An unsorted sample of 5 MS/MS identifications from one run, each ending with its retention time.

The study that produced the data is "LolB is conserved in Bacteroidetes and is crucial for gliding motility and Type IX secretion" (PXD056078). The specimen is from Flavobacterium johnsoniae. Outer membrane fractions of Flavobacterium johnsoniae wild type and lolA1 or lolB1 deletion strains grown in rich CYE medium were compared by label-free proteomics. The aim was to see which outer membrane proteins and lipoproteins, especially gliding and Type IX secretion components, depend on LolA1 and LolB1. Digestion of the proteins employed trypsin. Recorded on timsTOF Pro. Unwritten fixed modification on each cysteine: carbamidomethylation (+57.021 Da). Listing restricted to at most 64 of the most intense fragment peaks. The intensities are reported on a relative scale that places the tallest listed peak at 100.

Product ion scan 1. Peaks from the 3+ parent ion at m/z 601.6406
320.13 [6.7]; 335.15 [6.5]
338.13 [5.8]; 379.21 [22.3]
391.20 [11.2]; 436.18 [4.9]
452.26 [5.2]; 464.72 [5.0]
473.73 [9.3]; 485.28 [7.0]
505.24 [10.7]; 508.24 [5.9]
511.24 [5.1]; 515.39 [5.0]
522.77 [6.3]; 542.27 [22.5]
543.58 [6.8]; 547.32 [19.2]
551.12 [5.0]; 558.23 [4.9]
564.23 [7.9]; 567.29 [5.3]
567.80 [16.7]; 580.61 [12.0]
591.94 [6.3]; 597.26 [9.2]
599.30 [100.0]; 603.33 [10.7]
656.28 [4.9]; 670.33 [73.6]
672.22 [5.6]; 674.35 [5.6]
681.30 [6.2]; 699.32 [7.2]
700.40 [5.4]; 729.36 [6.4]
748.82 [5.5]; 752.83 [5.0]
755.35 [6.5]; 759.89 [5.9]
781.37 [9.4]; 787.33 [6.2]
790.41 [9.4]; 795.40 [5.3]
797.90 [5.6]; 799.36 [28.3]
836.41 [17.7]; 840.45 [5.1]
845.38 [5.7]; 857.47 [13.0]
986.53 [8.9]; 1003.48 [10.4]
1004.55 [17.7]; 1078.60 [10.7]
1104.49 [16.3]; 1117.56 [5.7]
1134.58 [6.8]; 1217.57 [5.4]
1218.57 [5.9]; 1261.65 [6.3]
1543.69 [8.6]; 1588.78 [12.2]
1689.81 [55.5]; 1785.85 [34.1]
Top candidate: LTNEKITGFEAGYGFR [secure]
Identified fragments: 379.21 y_3 +GFR | 542.27 y_4 +Y | 599.30 y_5 +G | 670.33 y_6 +A | 799.36 y_7 +E | 473.73 y_8^2 +F | 1003.48 y_9 +G | 1104.49 y_10 +T | 1588.78 y_14 | 1689.81 y_15 +T | 857.47 b_8 | 1004.55 b_9 +F | 567.29 b_10^2 +E | 1261.65 b_12 +AG | 781.37 y_7-H2O | 464.72 y_8-H2O^2 | 729.36 y_13-NH3^2 | 836.41 y_15-H2O^2 | 840.45 b_8-NH3 | 986.53 b_9-H2O
Eluted at 34.1 min

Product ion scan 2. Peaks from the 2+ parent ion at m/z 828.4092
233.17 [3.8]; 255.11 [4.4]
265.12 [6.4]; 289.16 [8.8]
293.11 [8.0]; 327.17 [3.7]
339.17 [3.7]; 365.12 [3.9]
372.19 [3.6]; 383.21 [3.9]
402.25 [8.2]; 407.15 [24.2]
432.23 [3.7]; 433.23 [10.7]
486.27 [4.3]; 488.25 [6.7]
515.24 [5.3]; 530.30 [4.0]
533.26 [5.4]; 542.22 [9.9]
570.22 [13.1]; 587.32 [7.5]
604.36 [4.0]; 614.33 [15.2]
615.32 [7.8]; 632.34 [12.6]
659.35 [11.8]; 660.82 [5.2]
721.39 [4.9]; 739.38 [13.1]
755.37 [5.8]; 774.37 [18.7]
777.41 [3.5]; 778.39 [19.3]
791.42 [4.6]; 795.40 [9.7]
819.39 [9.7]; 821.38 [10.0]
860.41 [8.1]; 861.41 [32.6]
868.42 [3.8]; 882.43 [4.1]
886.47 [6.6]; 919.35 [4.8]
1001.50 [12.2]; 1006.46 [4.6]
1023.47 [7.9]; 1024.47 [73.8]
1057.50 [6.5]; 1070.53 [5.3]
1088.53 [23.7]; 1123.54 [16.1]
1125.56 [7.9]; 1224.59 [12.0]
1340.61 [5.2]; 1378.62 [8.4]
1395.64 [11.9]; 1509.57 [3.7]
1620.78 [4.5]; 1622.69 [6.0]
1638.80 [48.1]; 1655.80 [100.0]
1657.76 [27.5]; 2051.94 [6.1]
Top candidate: FLGNTVYSDQ[Deamidated]QLNR [probable] / FLGNTVYSDQQ[Deamidated]LNR [outside chance]
Identified fragments (best match): 289.16 y_2 +NR | 402.25 y_3 +L | 530.30 y_4 +Q | 659.35 y_5 +Q[Deamidated] | 774.37 y_6 +D | 861.41 y_7 +S | 1024.47 y_8 +Y | 1123.54 y_9 +V | 1224.59 y_10 +T | 1395.64 y_12 +GN | 432.23 b_4 | 632.34 b_6 +TV | 795.40 b_7 +Y | 882.43 b_8 +S | 1006.46 y_8-H2O | 660.82 y_11-H2O^2 | 1378.62 y_12-NH3 | 614.33 b_6-H2O | 615.32 b_6-NH3 | 778.39 b_7-NH3 | 233.17 a_2 | 819.39 precursor-H2O^2 | 1655.80 precursor | 372.19 int. GNTV
Eluted at 32.0 min

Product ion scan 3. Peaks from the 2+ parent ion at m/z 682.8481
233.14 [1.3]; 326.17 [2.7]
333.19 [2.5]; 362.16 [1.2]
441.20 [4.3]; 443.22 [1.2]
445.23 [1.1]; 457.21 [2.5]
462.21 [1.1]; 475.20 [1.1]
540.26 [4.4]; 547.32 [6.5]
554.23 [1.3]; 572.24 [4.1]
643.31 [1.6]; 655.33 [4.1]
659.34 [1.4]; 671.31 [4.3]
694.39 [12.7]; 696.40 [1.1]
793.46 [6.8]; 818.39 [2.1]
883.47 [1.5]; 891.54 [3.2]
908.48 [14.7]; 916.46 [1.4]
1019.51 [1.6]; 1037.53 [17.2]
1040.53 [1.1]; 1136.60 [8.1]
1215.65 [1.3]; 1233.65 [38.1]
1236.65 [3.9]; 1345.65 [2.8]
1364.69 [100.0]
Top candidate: MPVEDVFTITGR [secure]
Identified fragments: 333.19 y_3 +TGR | 547.32 y_5 +TI | 694.39 y_6 +F | 793.46 y_7 +V | 908.48 y_8 +D | 1037.53 y_9 +E | 1136.60 y_10 +V | 1233.65 y_11 +P | 457.21 b_4 | 572.24 b_5 +D | 671.31 b_6 +V | 1019.51 y_9-H2O | 1215.65 y_11-H2O | 554.23 b_5-H2O | 643.31 a_6 | 1364.69 precursor | 326.17 int. PVE | 441.20 int. PVED
Eluted at 43.4 min

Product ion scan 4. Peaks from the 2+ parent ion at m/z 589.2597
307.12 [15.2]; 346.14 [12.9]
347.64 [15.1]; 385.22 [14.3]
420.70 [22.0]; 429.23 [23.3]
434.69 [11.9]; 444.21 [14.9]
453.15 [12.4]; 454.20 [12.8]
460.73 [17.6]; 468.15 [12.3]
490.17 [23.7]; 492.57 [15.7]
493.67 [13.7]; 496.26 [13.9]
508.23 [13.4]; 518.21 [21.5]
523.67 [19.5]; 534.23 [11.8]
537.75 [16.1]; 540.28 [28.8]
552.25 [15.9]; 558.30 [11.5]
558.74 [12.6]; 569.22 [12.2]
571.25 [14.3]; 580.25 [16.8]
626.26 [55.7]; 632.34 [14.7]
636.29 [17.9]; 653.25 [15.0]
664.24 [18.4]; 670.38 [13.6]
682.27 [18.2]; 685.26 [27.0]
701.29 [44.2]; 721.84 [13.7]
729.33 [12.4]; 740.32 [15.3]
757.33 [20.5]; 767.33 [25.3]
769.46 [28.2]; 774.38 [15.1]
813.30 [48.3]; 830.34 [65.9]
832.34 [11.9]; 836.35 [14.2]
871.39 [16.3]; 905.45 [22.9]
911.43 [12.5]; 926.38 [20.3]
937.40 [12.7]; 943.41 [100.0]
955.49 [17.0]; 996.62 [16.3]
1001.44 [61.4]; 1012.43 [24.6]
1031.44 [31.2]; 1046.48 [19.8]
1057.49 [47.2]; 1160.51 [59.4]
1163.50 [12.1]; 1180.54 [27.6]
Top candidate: FSIEGHTDNTG [secure]
Identified fragments: 701.29 y_7 | 830.34 y_8 +E | 943.41 y_9 +I | 444.21 b_8^2 | 1001.44 b_9 +N | 490.17 y_5-NH3 | 626.26 y_6-H2O | 813.30 y_8-NH3 | 926.38 y_9-NH3 | 1012.43 y_10-H2O | 580.25 precursor-H2O^2
Eluted at 21.3 min

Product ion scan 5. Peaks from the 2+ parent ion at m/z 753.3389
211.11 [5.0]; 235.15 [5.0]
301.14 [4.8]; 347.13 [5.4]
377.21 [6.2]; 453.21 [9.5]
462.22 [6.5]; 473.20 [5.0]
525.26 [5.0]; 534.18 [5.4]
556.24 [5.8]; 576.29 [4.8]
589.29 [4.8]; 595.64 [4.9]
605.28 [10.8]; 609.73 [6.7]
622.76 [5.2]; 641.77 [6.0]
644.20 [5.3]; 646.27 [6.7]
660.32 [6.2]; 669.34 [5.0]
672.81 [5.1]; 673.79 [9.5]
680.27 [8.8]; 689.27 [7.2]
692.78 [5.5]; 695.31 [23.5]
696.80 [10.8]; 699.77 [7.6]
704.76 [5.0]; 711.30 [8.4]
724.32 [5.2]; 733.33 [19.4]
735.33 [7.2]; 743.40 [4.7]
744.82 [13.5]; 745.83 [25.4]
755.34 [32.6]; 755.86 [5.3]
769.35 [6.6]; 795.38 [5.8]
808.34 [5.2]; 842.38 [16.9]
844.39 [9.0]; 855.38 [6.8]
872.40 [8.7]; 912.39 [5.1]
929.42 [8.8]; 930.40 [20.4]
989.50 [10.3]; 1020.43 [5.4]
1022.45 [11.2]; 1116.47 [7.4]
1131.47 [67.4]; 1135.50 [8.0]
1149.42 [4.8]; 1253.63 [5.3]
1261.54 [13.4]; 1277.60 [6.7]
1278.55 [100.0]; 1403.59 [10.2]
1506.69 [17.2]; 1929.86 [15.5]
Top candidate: LNFN[Deamidated]SSFQNYDR [probable]
Identified fragments: 453.21 y_3 +YDR | 695.31 y_5 +QN | 842.38 y_6 +F | 929.42 y_7 +S | 1131.47 y_9 +N[Deamidated]S | 1278.55 y_10 +F | 696.80 y_11^2 +N | 912.39 y_7-NH3 | 211.11 b_2-NH3 | 473.20 b_4-NH3 | 744.82 precursor-NH3^2
Eluted at 34.3 min